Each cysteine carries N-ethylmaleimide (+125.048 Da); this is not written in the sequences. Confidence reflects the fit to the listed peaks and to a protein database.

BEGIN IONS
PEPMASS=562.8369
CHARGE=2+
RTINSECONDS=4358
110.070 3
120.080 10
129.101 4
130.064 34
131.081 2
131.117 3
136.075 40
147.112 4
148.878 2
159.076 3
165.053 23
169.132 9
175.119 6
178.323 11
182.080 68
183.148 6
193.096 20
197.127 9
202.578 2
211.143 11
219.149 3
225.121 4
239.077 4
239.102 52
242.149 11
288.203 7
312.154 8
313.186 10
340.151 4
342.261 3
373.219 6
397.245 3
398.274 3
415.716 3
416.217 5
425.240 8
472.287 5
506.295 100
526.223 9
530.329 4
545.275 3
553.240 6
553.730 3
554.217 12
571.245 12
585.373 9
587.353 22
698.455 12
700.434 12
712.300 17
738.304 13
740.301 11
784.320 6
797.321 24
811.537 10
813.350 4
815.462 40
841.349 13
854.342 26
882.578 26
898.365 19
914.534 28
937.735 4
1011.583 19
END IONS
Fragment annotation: 506.295 y(9)++, 815.462 y(7), 914.534 y(8), 587.353 y(5), 1011.583 y(9), 700.434 y(6), 211.143 b(2), 425.240 b(4), 312.154 int(PVD), 288.203 y(2), 183.148 a(2), 175.119 y(1), 530.329 y(4), 397.245 a(4)
Call: IPVDIGIELR
Certainty: secure
Mods: none
Precursor error: -0.8 ppm
Observed mass: 1123.659 Da

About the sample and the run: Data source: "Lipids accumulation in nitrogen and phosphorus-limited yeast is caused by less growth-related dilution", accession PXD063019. The study's record names Yarrowia lipolytica and Rhodotorula toruloides. Experimental condition: strain: IFO0880; material: cells; method: label-free data-dependent acquisition, Orbitrap Fusion Lumos. Protein cleavage by trypsin. These are HCD spectra.